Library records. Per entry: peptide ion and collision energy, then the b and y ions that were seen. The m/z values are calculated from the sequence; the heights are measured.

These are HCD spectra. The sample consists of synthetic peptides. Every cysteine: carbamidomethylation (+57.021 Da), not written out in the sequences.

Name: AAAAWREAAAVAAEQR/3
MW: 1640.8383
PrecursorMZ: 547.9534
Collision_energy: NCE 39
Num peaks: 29
143.081 59 b2
175.119 29 y1
214.119 23 b3
303.178 58 y2
378.693 6 b7^2
414.212 14 b8^2
432.220 19 y3
449.730 5 b9^2
471.235 1 b5
485.249 6 b10^2
503.257 53 y4
570.301 2 b12^2
574.294 100 y5
586.313 10 y11^2
627.336 3 b6
673.363 27 y6
679.352 19 y12^2
714.871 26 y13^2
744.400 17 y7
750.389 51 y14^2
756.379 27 b7
785.908 11 y15^2
815.437 9 y8
827.416 28 b8
886.474 6 y9
898.453 28 b9
969.490 36 b10
1015.517 7 y10
1068.558 4 b11

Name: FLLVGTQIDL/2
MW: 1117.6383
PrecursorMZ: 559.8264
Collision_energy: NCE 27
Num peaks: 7
132.102 3 y1
261.160 49 b2
374.244 6 b3
745.409 31 y7
858.493 100 y8
971.577 12 y9
987.551 3 b9

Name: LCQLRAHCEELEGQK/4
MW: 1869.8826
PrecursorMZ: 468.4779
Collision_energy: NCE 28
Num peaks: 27
147.113 6 y1
274.122 3 b2
287.663 1 y5^2
332.193 14 y3
347.169 2 b8^3
390.183 7 b9^3
433.197 12 b10^3
440.235 5 b7^2
461.235 17 y4
490.577 1 y12^3
496.721 5 y8^2
520.250 3 b8^2
533.263 12 y13^3
574.320 12 y5
575.600 3 b14^3
584.771 10 b9^2
586.607 100 y14^3
649.292 39 b10^2
678.820 1 y11^2
703.362 7 y6
705.834 7 b11^2
735.362 4 y12^2
770.356 2 b12^2
798.867 2 b13^2
832.405 3 y7
879.462 2 b7
992.435 2 y8

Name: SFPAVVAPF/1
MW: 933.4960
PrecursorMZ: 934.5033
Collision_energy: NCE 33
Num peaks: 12
166.086 3 y1
235.108 13 b2
263.139 95 y2
332.160 10 b3
334.176 32 y3
403.198 77 b4
433.245 2 y4
502.266 100 b5
601.334 48 b6
672.372 24 b7
700.403 4 y7
769.424 2 b8

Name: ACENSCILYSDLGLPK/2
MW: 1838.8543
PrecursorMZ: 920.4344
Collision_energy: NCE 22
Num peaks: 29
147.113 2 y1
232.075 26 b2
244.166 100 y2
357.250 11 y3
361.118 15 b3
414.271 20 y4
475.161 13 b4
527.355 11 y5
562.193 18 b5
642.382 13 y6
722.223 9 b6
729.414 59 y7
804.901 12 y14^2
835.307 25 b7
884.916 9 y15^2
892.477 82 y8
948.391 25 b8
1005.562 75 y9
1111.455 19 b9
1118.646 27 y10
1198.487 6 b10
1278.676 30 y11
1313.514 4 b11
1365.708 25 y12
1426.598 7 b12
1479.751 20 y13
1483.619 9 b13
1596.703 33 b14
1608.794 16 y14